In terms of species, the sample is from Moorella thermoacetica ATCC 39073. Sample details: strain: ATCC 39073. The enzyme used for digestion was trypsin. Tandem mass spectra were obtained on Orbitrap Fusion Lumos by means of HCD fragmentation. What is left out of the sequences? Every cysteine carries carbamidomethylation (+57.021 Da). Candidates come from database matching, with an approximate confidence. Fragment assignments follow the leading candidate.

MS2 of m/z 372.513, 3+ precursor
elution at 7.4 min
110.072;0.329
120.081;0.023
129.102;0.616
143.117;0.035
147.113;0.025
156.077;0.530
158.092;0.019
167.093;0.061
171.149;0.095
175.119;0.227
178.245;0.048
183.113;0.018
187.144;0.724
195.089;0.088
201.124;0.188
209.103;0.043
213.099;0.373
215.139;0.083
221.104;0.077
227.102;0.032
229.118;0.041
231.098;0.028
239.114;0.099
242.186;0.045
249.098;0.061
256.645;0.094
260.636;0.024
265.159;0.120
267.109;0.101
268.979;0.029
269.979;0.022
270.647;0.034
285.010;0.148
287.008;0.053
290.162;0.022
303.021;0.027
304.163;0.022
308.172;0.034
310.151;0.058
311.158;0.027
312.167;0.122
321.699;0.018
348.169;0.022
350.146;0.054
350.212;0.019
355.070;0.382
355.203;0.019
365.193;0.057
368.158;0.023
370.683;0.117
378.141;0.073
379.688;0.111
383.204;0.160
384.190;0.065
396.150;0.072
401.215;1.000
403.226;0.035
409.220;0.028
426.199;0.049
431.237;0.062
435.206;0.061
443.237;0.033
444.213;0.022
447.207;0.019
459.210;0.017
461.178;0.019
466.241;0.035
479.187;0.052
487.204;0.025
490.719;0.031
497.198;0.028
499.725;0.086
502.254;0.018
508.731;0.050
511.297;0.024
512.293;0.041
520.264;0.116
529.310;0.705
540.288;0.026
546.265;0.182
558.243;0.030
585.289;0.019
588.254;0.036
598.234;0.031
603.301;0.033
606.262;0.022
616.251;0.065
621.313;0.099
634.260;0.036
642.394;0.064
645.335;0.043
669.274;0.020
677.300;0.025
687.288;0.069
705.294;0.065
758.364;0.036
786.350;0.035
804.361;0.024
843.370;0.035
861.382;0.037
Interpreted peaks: [(156.077, "y1 +H"), (213.099, "y2 +G"), (312.167, "y3 +V"), (383.204, "y4 +A"), (520.264, "y5 +H"), (260.636, "y5++"), (621.313, "y6 +T"), (311.158, "y6++"), (758.364, "y7 +H"), (379.688, "y7++"), (444.213, "y8++ +E"), (508.731, "y9++ +E"), (229.118, "b2 +VE"), (804.361, "b7"), (195.089, "y2-H2O"), (365.193, "y4-H2O"), (603.301, "y6-H2O"), (370.683, "y7-H2O++"), (435.206, "y8-H2O++"), (499.725, "y9-H2O++"), (786.350, "b7-H2O"), (201.124, "a2"), (308.172, "int HAV"), (310.151, "int THA"), (350.146, "int EHT-H2O"), (368.158, "int EHT"), (378.141, "int EEH-H2O"), (396.150, "int EEH"), (409.220, "int THAV"), (447.207, "int HTHA"), (497.198, "int EEHT"), (110.072, "immonium H")]
Best match: VEEHTHAVGH
How sure: 0.99
Calculated monoisotopic mass: 1114.5156 Da | Bond coverage: 9 of 9 | Observed mass: 1114.517 Da | Cleavage: one end was not made by the enzyme | Residues whose order the peaks leave open: none